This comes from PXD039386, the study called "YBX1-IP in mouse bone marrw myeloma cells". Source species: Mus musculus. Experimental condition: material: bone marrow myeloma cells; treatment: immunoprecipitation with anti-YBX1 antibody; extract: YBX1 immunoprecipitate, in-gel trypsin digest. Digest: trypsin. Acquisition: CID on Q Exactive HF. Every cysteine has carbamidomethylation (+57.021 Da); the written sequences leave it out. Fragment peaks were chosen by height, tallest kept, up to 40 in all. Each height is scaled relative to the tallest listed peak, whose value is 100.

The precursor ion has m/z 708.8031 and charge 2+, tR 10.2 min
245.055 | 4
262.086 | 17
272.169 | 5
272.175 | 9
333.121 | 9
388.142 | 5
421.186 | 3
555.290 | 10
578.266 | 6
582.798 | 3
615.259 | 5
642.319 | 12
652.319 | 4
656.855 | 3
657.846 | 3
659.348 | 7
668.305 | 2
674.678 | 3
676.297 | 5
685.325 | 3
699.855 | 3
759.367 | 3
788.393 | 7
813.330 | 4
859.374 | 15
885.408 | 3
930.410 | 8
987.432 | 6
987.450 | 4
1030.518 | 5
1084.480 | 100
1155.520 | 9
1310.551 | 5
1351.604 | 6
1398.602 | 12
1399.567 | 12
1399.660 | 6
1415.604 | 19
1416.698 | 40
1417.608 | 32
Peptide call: NM[Oxidation]APGAGCSPGEPR [near certain]
PTMs: oxidation on M2
Calculated monoisotopic mass: 1415.5922 Da
Mass error: -0.4 ppm
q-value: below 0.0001
Source protein: 182 kDa tankyrase-1-binding protein (Tnks1bp1, P58871)
Residues: 1282-1295
Organism: Mus musculus
Observed mass: 1415.592 Da
Stretches of unproven order: N1-M2, P10-E12, P13-R14
Assignments: 245.06 -> b2-NH3, 262.09 -> b2, 272.17 -> y2, 333.12 -> b3, 421.19 -> y8-H2O++, 555.29 -> y5, 578.27 -> y12++, 615.26 -> b7, 642.32 -> y6, 859.37 -> y8, 930.41 -> y9, 987.43 -> y10, 1084.48 -> y11, 1155.52 -> y12